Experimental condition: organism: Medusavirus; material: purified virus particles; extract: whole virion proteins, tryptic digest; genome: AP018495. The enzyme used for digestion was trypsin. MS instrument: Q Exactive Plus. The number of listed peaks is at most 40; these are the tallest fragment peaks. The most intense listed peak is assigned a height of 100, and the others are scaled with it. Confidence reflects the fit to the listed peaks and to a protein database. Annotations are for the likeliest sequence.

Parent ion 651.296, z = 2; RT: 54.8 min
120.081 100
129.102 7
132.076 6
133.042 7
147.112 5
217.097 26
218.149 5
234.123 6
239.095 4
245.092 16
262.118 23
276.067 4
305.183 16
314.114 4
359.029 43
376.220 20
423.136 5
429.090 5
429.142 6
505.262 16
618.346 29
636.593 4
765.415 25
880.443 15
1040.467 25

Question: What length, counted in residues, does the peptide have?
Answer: A total of 11 residues.

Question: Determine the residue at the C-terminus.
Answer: The residue is lysine (K).

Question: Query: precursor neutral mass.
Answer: It comes to 1300.577 Da, via (m/z − 1.00728) × 2.

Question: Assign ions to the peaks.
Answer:
147.112 y1
218.149 y2
305.183 y3
376.220 y4
505.262 y5
618.346 y6
765.415 y7
880.443 y8
1040.467 y9
262.118 b2
129.102 y1-H2O
245.092 b2-NH3
234.123 a2
276.067 internal C(cam)D
423.136 internal C(cam)DF
120.081 immonium F
133.042 immonium C(cam)

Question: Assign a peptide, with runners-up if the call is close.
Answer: FNC(cam)DFLEASAK
P(correct): 0.99
Other candidates: none

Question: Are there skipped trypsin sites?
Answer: No.

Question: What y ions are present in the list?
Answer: y1, y2, y3, y4, y5, y6, y7, y8 and y9.

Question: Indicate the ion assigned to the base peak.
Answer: The signal at m/z 120.081 corresponds to immonium F, namely the immonium ion of phenylalanine.

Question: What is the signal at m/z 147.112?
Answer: Peak at m/z 147.112, assigned y1: the last residue (K), charge 1+.